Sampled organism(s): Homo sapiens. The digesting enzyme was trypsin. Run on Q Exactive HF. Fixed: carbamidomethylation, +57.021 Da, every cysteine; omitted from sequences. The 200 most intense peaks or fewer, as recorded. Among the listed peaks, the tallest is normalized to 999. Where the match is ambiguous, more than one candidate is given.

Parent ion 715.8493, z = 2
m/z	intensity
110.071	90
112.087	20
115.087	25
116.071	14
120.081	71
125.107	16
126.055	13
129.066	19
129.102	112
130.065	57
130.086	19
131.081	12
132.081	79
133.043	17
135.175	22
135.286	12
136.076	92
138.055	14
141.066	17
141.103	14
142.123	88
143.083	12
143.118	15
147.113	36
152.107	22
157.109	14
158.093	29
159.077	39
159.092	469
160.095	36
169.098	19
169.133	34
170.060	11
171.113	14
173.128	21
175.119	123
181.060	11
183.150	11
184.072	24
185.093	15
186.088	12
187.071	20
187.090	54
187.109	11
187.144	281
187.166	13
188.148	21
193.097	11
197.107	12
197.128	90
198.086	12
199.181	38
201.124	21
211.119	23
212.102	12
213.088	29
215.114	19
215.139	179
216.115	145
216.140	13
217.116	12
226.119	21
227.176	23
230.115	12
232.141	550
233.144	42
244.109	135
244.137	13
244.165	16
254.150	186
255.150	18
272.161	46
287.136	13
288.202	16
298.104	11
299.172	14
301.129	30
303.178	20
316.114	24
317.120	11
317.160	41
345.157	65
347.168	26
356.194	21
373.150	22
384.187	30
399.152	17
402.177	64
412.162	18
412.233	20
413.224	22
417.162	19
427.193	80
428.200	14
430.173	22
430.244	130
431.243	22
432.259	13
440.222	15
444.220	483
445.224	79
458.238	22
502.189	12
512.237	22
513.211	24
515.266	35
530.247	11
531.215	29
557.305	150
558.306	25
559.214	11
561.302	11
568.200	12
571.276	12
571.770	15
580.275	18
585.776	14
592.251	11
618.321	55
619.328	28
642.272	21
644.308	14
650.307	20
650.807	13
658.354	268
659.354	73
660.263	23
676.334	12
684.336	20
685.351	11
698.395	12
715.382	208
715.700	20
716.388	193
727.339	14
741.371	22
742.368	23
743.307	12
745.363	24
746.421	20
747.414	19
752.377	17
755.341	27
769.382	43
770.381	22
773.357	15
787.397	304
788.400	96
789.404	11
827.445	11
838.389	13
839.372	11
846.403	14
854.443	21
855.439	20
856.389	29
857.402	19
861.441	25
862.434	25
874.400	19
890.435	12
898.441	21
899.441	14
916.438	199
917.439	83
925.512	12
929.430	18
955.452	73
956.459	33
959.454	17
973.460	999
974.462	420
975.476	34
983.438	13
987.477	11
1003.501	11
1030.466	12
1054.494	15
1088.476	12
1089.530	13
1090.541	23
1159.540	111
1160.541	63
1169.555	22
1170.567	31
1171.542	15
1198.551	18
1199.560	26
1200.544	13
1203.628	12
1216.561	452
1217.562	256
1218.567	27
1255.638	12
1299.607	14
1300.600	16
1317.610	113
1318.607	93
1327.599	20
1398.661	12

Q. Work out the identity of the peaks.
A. 175.119 is y1 +R, 232.141 is y2 +G, 347.168 is y3 +D, 444.220 is y4 +P, 557.305 is y5 +L, 658.354 is y6 +T, 787.397 is y7 +E, 916.438 is y8 +E, 973.460 is y9 +G, 1159.540 is y10 +W, 580.275 is y10++, 1216.561 is y11 +G, 1317.610 is y12 +T, 215.139 is b2 +IT, 272.161 is b3 +G, 458.238 is b4 +W, 515.266 is b5 +G, 644.308 is b6 +E, 874.400 is b8 +ET, 987.477 is b9 +L, 1199.560 is b11 +PD, 157.109 is y1-H2O, 158.093 is y1-NH3, 215.114 is y2-NH3, 427.193 is y4-NH3, 769.382 is y7-H2O, 955.452 is y9-H2O, 1198.551 is y11-H2O, 1299.607 is y12-H2O, 650.307 is y12-H2O++, 197.128 is b2-H2O, 254.150 is b3-H2O, 755.341 is b7-H2O, 856.389 is b8-H2O, 187.144 is a2, 244.165 is a3, 430.244 is a4, 846.403 is a8, 131.081 is int. TG-CO, 141.066 is int. TG-H2O, 159.077 is int. TG, 185.093 is int. PD-CO, 187.071 is int. GE, 213.088 is int. PD, 216.115 is int. GW-CO, 244.109 is int. GW, 298.104 is int. GEE-H2O, 301.129 is int. GWG, 316.114 is int. GEE, 345.157 is int. TGW, 373.150 is int. WGE, 402.177 is int. TGWG, 417.162 is int. GEET, 430.173 is int. GWGE, 112.087 is imm(R-NH3), 159.092 is imm(W), 160.095 is imm(W) isotope, 188.148 is a2 isotope, 217.116 is int. GW-CO isotope, 233.144 is y2 isotope, 317.120 is int. GEE isotope, 428.200 is y4-NH3 isotope, 431.243 is a4 isotope, 445.224 is y4 isotope, 558.306 is y5 isotope, 650.807 is y12-H2O++ isotope, 659.354 is y6 isotope, 770.381 is y7-H2O isotope, 788.400 is y7 isotope, 789.404 is y7 2nd isotope, 917.439 is y8 isotope, 956.459 is y9-H2O isotope, 974.462 is y9 isotope, 1160.541 is y10 isotope, 1217.562 is y11 isotope, 1218.567 is y11 2nd isotope, 1300.600 is y12-H2O isotope, 1318.607 is y12 isotope

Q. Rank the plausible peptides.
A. {"ITGWGEETLPDGR": "confident"}

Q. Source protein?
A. Tubulointerstitial nephritis antigen-like (TINAGL1, Q9GZM7), residues 404 to 416.

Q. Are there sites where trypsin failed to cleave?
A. None present.

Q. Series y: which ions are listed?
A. y1, y2, y3, y4, y5, y6, y7, y8, y9, y10, y11 and y12.

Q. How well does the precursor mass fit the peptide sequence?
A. The calculated m/z is 715.8492, so the error is +0.2 ppm.